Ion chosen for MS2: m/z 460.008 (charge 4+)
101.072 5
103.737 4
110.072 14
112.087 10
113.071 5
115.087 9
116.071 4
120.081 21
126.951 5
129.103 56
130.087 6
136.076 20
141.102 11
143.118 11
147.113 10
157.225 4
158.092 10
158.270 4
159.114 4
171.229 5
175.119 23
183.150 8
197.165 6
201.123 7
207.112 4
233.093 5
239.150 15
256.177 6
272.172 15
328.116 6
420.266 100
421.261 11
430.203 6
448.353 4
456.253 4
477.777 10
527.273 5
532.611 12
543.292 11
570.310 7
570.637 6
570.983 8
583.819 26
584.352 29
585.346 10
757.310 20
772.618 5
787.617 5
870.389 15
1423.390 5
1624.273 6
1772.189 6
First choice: KLTGRDPN[Deamidated]DVRPIQAR (85%)
Modified residues: deamidation on N8
Calculated mass: 1835.9966 Da
Backbone bonds with an ion: 7 of 15
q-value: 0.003
Protein match: Pinin (PNN, Q9H307)
Neutral mass: 1836.003 Da
Order not fixed by the main ion series: T3-D6, P7-N8, V10-R11, P12-A15
Fragment ions:
101.072 immonium Q
112.087 immonium R-NH3
158.092 y1-NH3
175.119 y1
328.116 internal DPN[Deamidated]
420.266 y7++
430.203 internal TGRD
477.777 y8++
532.611 y14+++
570.310 y15+++
583.819 y10++
584.352 y5

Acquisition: The study's record names Escherichia coli and Homo sapiens. Sample details: strain: HEK-293; material: cells; method: Q Exactive, data-dependent HCD, unlabeled. The peptides result from digestion with trypsin. The experiment used HCD for fragmentation.